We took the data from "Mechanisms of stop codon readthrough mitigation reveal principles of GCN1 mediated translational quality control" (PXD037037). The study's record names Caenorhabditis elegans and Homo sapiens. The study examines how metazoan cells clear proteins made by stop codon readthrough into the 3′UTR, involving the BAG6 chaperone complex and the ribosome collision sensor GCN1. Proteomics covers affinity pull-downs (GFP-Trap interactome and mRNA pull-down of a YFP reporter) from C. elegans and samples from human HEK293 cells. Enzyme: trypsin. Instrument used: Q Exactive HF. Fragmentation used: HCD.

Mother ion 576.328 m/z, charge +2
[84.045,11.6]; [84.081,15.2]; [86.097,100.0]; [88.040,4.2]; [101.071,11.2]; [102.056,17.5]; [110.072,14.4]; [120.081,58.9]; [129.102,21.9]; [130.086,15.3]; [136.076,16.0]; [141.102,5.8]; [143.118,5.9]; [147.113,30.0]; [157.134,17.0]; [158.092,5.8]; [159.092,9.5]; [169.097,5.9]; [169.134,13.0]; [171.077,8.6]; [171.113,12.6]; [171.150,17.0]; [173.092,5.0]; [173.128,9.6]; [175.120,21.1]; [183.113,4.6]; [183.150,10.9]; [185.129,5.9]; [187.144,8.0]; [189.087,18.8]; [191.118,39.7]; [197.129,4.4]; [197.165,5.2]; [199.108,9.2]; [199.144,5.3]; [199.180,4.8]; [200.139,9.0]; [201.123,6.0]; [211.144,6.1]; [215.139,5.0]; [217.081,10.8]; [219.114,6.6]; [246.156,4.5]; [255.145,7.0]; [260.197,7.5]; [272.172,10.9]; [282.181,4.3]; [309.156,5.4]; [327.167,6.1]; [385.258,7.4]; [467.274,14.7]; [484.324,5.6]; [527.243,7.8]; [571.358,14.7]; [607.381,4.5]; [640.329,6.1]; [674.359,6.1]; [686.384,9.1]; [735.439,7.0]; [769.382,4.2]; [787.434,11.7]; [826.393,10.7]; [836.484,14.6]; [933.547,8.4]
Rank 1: AFPTQSFLIK (prob. 0.99)
PTMs: none; Monoisotopic mass: 1150.6386 Da; Matched intensity: 48%; Cleavages seen: 6 of 9; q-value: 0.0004; Protein: C2H2-type domain-containing protein (die-1, A0A131MCL4); Protein positions: 597-606
Labelled peaks: 147.113 (y1), 260.197 (y2), 607.381 (y5), 735.439 (y6), 836.484 (y7), 933.547 (y8), 467.274 (y8++), 219.114 (b2), 129.102 (y1-H2O), 130.086 (y1-NH3), 191.118 (a2), 309.156 (int. PTQ-H2O), 327.167 (int. PTQ), 84.045 (Q-NH3 immonium), 84.081 (K-NH3 immonium), 86.097 (L/I immonium), 101.071 (Q immonium), 120.081 (F immonium)